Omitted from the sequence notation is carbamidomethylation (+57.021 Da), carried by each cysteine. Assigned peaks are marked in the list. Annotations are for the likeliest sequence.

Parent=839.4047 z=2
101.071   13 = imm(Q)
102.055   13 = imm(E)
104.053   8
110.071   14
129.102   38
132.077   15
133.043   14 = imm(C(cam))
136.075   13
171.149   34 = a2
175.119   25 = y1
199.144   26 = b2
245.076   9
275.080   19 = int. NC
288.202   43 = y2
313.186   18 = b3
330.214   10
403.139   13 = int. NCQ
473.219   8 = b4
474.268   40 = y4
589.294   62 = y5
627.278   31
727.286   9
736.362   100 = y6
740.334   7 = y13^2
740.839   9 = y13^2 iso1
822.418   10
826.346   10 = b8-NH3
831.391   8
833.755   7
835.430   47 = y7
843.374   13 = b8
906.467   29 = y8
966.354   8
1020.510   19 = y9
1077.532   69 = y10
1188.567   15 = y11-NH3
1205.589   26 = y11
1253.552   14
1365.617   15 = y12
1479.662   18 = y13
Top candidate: VVNCQGNAVFDGELR
Match probability: 99%
Mods: only the fixed ones; Calculated mass: 1676.7941 Da; Mass error: +0.5 ppm; Explained intensity: 78%; Cleavages seen: 12 of 14

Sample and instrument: Sample details: material: tempeh; extract: SDS lysate, S-Trap tryptic peptides. Digestion: trypsin. Recorded with HCD fragmentation (instrument: Orbitrap Exploris 480).